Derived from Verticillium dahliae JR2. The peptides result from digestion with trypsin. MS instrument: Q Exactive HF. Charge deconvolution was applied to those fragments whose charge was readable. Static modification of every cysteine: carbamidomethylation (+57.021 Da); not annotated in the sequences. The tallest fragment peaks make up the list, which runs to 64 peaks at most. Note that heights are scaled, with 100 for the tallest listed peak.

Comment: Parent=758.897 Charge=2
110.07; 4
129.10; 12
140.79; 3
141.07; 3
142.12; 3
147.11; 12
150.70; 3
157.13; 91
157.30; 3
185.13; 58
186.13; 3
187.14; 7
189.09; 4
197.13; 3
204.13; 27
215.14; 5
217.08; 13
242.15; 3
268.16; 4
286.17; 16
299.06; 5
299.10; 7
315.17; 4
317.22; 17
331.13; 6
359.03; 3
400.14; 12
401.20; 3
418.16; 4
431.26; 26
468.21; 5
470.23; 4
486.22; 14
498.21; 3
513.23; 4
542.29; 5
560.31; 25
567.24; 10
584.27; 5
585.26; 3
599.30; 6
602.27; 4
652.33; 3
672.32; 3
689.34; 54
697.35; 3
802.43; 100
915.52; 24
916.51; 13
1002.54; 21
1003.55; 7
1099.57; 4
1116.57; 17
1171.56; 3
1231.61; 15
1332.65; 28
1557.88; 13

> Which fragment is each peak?
129.10 [y1-H2O] | 147.11 [y1] | 157.13 [a2] | 185.13 [b2] | 187.14 [internal LT-CO] | 189.09 [internal TD-CO] | 197.13 [internal LT-H2O] | 204.13 [y2] | 215.14 [internal LT] | 217.08 [internal TD] | 268.16 [b3-H2O] | 286.17 [b3] | 315.17 [internal NSI] | 317.22 [y3] | 331.13 [internal TDN] | 401.20 [b4] | 418.16 [internal TDNS] | 431.26 [y4] | 486.22 [internal IEEN] | 498.21 [b5-NH3] | 542.29 [y5-H2O] | 560.31 [y5] | 584.27 [b6-H2O] | 585.26 [b6-NH3] | 602.27 [b6] | 672.32 [y6-NH3] | 689.34 [y6] | 697.35 [b7-H2O] | 802.43 [y7] | 915.52 [y8] | 1002.54 [y9] | 1099.57 [y10-NH3] | 1116.57 [y10] | 1231.61 [y11] | 1332.65 [y12]

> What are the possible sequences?
ALTDNSIIEENLGK
Probability: 0.99